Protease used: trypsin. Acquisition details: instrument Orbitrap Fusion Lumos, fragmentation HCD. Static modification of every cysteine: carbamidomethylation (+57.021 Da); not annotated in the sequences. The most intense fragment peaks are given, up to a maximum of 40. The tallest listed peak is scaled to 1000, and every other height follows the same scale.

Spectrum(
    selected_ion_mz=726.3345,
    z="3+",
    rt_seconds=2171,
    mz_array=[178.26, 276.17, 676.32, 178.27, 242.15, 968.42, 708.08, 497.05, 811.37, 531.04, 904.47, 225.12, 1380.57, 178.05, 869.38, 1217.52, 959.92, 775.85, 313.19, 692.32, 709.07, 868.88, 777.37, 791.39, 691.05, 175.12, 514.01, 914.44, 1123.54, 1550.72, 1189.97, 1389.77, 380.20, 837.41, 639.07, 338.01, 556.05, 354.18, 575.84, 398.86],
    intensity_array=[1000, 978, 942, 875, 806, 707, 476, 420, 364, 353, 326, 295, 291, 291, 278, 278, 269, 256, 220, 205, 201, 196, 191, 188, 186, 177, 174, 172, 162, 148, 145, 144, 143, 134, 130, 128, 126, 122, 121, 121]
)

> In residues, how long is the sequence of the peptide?
Residue count: 19.

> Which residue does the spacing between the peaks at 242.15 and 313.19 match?
Observed difference: 71.04. Matching residue: alanine (A). Residue mass: 71.04.

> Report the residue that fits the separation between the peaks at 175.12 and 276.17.
Gap: 101.05 | Match: threonine (T) | Residue mass: 101.05

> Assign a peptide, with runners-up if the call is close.
LQAQDAGIYE[Methyl]CHTPSTDTR
Posterior probability: 90%

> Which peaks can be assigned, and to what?
175.12	y1
276.17	y2
676.32	y6
777.37	y7
914.44	y8
1217.52	y10
1380.57	y11
775.85	y13++
811.37	y14++
868.88	y15++
968.42	y17++
242.15	b2
313.19	b3
959.92	y17-NH3++
225.12	b2-NH3
869.38	y15++ isotope

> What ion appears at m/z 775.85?
m/z 775.85 corresponds to y13++, i.e. the last 13 residues (GIYECHTPSTDTR), charge 2+.

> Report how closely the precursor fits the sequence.
Theory gives m/z 726.3358; the error is then -1.8 ppm.